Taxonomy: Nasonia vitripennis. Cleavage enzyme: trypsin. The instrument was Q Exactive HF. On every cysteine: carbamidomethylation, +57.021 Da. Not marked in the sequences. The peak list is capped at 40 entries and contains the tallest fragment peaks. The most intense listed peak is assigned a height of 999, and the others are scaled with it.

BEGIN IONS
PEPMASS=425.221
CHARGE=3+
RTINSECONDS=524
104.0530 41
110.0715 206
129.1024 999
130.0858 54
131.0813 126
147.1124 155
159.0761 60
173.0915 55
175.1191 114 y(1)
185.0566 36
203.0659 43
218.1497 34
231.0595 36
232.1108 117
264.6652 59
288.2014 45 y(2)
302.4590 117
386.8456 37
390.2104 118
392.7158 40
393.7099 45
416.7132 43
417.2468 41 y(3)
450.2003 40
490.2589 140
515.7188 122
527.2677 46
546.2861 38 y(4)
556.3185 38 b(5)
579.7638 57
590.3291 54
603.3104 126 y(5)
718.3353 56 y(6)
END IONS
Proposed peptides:
  RKEAADGEEIR (90%)
PTMs: none
Molecular formula: C51H88N18O20
Cleavages seen: 6 of 10
From protein: Uncharacterized protein (A0A7M7LJU2)
Location: 832-842
Organism: Nasonia vitripennis
Neutral mass: 1272.641 Da
Order taken from the database: R1-A5